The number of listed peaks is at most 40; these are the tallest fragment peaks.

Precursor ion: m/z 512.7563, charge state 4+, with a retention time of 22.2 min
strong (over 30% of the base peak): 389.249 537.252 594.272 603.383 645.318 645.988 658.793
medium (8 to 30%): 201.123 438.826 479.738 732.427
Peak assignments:
  389.249 y2
  603.383 y4
  732.427 y5
  479.738 b9(2+)
  537.252 b10(2+)
  594.272 b11(2+)
  658.793 b12(2+)
Matches:
* RGETSGRVDDNEETIK(+114.04)K (0.85)
* something unlisted (0.15)
Chemical formula: C81H138N28O34; Theoretical neutral mass: 2046.9930 Da; Precursor mass error: +1.5 ppm; Intensity explained: 76%; Cleavages seen: 6 of 16; Protein: Adenylate kinase isoenzyme 1 (Ak1, Q9R0Y5); Residues: 132-148; Species: Mus musculus; Neutral mass: 2046.996 Da

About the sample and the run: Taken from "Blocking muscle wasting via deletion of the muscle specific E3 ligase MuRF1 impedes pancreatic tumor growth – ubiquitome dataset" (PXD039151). The material is from Mus musculus. Conditions of this sample: material: tibialis anterior muscle (pooled); extract: diGly (K-ε-GG) ubiquitin remnant peptide enrichment. The peptides come from proteins digested with trypsin. Instrument: Orbitrap Fusion Lumos, HCD.